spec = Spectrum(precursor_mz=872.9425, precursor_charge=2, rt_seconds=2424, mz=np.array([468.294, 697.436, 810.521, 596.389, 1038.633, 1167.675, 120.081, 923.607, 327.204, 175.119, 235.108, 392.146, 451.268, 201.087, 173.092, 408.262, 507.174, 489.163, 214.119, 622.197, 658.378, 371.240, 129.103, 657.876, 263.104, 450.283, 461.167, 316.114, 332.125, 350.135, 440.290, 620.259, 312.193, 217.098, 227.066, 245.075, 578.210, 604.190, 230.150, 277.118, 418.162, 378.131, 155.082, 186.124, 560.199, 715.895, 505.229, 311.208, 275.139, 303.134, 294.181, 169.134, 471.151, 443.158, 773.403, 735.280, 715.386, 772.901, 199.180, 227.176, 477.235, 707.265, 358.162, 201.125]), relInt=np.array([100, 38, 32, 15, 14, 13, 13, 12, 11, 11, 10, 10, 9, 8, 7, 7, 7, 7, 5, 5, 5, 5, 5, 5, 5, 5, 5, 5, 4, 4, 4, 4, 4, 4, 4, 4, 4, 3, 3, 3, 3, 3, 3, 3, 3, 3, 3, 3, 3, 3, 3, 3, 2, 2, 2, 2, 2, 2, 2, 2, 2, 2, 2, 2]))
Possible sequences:
  AEDN[Deamidated]FEDIITKPPVR (prob. 0.99)
Mods: deamidation on N4; Intensity explained: 81%; Bond coverage: 12 of 14; Source protein: Cytoplasmic dynein 1 light intermediate chain 1 (DYNC1LI1, Q9Y6G9); Position in protein: 345-359; Protein's organism: Homo sapiens; Neutral mass: 1743.870 Da; Order not fixed by the main ion series: A1-E2, P13-V14
Labelled peaks: 468.29 [y4], 697.44 [y6], 810.52 [y7], 596.39 [y5], 1038.63 [y9], 1167.68 [y10], 120.08 [imm(F)], 923.61 [y8], 327.20 [internal TKP], 175.12 [y1], 235.11 [internal N[Deamidated]F-CO], 392.15 [internal N[Deamidated]FE], 451.27 [y4-NH3], 201.09 [b2], 173.09 [a2], 507.17 [internal EDN[Deamidated]F], 658.38 [y11++ iso1], 371.24 [y3], 657.88 [y11++], 263.10 [internal N[Deamidated]F], 450.28 [y4-H2O], 316.11 [b3], 440.29 [internal ITKP], 227.07 [internal ED-H2O], 245.08 [internal ED], 578.21 [b5], 230.15 [internal TK], 277.12 [internal FE], 378.13 [internal DN[Deamidated]F], 560.20 [b5-H2O], 505.23 [internal FEDI], 294.18 [internal PPV], 773.40 [y13++ iso1], 715.39 [y12++], 772.90 [y13++], 199.18 [internal II-CO], 227.18 [internal II], 358.16 [internal EDI]

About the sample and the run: The origin of the sample is Homo sapiens. Peptides were produced with trypsin as the protease. Fragmentation | HCD.